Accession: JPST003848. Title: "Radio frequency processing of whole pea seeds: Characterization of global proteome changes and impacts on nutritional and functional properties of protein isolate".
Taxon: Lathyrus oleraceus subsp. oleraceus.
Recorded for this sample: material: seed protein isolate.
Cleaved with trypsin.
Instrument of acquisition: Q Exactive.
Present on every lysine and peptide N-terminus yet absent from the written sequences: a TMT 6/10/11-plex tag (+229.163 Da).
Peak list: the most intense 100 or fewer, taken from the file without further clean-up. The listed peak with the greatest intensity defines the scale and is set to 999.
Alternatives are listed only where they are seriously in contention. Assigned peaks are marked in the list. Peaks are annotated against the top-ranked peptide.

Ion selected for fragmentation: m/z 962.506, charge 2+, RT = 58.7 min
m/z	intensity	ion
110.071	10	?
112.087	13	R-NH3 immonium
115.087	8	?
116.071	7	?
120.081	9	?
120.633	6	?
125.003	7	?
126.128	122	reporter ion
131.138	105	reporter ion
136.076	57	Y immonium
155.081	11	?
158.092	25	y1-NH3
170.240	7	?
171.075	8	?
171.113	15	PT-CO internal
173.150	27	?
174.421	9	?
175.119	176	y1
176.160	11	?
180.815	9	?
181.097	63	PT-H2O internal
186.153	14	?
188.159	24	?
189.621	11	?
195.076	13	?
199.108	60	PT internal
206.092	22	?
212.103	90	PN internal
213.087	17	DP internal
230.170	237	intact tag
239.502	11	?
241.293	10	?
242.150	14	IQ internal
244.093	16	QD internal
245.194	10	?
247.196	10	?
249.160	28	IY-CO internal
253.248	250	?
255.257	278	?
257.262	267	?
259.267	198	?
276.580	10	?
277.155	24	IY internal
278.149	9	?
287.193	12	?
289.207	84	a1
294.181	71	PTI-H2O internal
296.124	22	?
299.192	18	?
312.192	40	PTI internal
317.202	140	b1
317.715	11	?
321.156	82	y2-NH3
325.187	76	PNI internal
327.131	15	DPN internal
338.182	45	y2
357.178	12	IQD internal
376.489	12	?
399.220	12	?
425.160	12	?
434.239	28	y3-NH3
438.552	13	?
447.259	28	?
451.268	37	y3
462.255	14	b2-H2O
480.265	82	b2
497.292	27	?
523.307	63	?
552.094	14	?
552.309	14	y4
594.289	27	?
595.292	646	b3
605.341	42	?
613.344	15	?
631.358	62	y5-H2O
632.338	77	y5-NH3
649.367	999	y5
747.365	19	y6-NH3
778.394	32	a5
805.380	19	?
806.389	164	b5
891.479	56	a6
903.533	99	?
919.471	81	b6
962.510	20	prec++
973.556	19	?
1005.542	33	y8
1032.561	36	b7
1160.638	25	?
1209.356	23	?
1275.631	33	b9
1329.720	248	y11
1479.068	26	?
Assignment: SYDPNIIQDPTIYR
Assignment confidence: 99%
Mods: only the fixed ones; Chemical formula: C84[13C]4H135N20[15N]O27; Monoisotopic mass: 1922.9941 Da; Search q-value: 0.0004; Source protein: Cyanate hydratase (CYN, A0A9D4W7E6); Order not fixed by the main ion series: P4-N5, Q8-D9